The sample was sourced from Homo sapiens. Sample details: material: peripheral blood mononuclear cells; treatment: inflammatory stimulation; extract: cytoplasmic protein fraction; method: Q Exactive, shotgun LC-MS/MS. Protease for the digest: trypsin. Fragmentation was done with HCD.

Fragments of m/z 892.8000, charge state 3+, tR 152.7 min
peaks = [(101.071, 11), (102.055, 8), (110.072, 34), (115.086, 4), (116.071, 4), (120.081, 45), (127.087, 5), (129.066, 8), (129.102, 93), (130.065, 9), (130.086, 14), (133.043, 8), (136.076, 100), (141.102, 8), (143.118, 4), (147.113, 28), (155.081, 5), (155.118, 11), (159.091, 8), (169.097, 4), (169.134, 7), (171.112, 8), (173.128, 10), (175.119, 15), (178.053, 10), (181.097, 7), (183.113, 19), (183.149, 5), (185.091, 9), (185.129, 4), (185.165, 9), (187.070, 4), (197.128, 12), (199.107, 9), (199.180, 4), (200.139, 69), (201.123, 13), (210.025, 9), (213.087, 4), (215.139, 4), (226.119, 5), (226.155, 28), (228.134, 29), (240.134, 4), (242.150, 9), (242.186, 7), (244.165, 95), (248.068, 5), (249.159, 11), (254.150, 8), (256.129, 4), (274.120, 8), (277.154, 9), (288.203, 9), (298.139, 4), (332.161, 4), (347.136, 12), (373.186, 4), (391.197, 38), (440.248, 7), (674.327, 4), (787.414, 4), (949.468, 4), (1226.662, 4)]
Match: NLYLSC[Carbamidomethyl]VLKDDKPTLQLESVDPK isolated at M+1 (0.75) or NLYLSC[Carbamidomethyl]VLKDDKPTLQ[Deamidated]LESVDPK (0.15)
Source protein: Interleukin-1 beta (IL1B, P01584)
Protein positions: 182-204
Ions assigned for the first candidate:
- 147.113: y(1)
- 244.165: y(2)
- 787.414: y(7)
- 1226.662: y(11)
- 228.134: b(2)
- 391.197: b(3)
- 129.102: y(1)-H2O
- 130.086: y(1)-NH3
- 226.155: y(2)-H2O
- 440.248: y(4)-H2O
- 373.186: b(3)-H2O
- 200.139: a(2)
- 171.112: internal PT-CO
- 173.128: internal LS-CO
- 181.097: internal PT-H2O
- 183.113: internal LS-H2O
- 185.091: internal DP-CO
- 197.128: internal TL-H2O
- 199.107: internal PT
- 201.123: internal LS
- 213.087: internal DP
- 215.139: internal TL
- 242.150: internal LQ
- 242.186: internal LK
- 248.068: internal SC[Carbamidomethyl]
- 249.159: internal LY-CO
- 277.154: internal LY
- 347.136: internal SC[Carbamidomethyl]V
- 101.071: immonium Q
- 102.055: immonium E
- 133.043: immonium C(cam)
- 136.076: immonium Y